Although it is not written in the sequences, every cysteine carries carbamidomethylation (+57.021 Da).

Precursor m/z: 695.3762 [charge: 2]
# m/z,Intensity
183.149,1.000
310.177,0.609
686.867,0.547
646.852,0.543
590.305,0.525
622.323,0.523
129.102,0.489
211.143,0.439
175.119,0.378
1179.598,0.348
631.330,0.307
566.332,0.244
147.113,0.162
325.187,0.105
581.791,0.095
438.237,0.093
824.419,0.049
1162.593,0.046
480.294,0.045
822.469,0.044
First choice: PLNNEQKKQYK [99%]
Modified residues: none
Molecular formula: C61H100N18O19
Explained intensity: 89%
Bond coverage: 8 of 10
Observed mass: 1388.738 Da
Residues whose order the peaks leave open: N4-E5, Q6-K7
Assigned peaks: y(1)-H2O 129.102 | y(1) 147.113 | a(2) 183.149 | b(2) 211.143 | y(2) 310.177 | b(3) 325.187 | y(3) 438.237 | y(4) 566.332 | y(9)-NH3²⁺ 581.791 | y(9)²⁺ 590.305 | b(10)²⁺ 622.323 | y(10)²⁺ 646.852 | precursor-NH3²⁺ 686.867 | y(6) 822.469 | b(7) 824.419 | y(9)-NH3 1162.593 | y(9) 1179.598

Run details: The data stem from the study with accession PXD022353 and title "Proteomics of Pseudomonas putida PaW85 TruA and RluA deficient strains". The sample comes from Pseudomonas putida KT2440. The study asks how loss of the tRNA pseudouridine synthases TruA or RluA changes the proteome of Pseudomonas putida, in relation to an elevated mutation frequency. Wild-type, truA deletion and rluA deletion strains were grown in three independent cultures each to mid-log phase and compared by label-free whole-cell proteomics. Recorded for this sample: strain: PaW85 (KT2440 isogenic); material: whole cells; genotype: wild type; medium: M9 glucose + casamino acids; time: mid-log phase. Proteolysis: trypsin. The spectra were recorded on LTQ Orbitrap XL.